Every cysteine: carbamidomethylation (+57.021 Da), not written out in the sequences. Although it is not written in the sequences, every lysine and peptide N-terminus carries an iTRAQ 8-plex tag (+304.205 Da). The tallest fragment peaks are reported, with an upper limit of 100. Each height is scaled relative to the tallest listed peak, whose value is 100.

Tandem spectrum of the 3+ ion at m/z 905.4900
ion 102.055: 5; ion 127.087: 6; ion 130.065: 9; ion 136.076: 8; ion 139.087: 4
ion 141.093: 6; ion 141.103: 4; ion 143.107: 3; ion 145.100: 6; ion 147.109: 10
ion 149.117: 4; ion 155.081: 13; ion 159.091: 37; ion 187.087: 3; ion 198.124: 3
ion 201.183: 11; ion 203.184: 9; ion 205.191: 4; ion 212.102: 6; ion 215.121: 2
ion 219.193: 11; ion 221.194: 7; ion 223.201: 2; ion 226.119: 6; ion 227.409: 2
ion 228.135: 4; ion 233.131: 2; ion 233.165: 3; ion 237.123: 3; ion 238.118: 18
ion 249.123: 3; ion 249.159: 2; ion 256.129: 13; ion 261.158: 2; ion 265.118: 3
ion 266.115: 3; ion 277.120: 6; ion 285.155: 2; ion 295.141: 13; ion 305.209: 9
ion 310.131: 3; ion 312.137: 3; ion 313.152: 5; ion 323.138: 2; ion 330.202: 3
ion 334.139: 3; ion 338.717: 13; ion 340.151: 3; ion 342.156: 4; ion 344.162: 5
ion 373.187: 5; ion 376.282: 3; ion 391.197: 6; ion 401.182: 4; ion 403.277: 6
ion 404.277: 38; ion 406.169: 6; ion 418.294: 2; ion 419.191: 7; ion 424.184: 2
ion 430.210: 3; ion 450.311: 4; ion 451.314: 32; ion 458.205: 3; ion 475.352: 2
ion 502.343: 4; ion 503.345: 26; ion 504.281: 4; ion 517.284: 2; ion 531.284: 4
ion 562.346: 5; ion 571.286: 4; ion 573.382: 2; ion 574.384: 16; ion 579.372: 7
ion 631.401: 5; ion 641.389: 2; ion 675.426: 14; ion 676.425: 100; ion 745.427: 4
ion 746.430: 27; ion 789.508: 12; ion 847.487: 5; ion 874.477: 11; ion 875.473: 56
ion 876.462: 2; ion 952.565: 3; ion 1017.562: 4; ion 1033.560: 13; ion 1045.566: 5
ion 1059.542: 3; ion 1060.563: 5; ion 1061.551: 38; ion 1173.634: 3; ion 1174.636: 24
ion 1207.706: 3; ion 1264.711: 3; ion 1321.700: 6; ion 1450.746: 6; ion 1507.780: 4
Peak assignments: Imm-E 102.055, int(GP-CO) 127.087, Imm-Y 136.076, int(GP) 155.081, Imm-W 159.091, int(PQ-CO) 198.124, int(GPG) 212.102, int(PQ) 226.119, int(VAG) 228.135, int(LF-CO) 233.165, int(TY-CO) 237.123, int(PGT-H2O) 238.118, int(PGT) 256.129, int(LF) 261.158, int(TY) 265.118, cleaved tag 305.209, y3-NH3++ 330.202, int(FEG) 334.139, y3++ 338.717, a1 376.282, b1 404.277, int(PGTY) 419.191, y1 451.314, a2 475.352, b2 503.345, y2-NH3 562.346, b3 574.384, y2 579.372, b4 631.401, y3 676.425, b5 746.430, y4 789.508, b6 875.473, y5 952.565, a7 1033.560, b7 1061.551, b8 1174.636, y9 1264.711, b9 1321.700, b10 1450.746
Peptide call: VVAGDEWLFEGPGTYIPQK (0.99)
Monoisotopic mass: 2713.4577 Da; Precursor error: -3.5 ppm; Explained intensity: 67%; Bond coverage: 15 of 18; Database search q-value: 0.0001; Protein match: Major vault protein (MVP, A0A452DVK6); Protein positions: 137-155; Species: Capra hircus; Neutral mass: 2713.448 Da; Residues the ladder does not order: G11-T14

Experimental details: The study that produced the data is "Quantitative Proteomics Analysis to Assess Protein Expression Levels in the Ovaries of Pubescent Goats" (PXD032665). Sample source (organism): Capra hircus. Conditions of this sample: strain: Anhui white goat; material: ovary; itraq mix: prepubertal and pubertal ovaries. The proteins had been digested by trypsin. Measured on Q Exactive HF.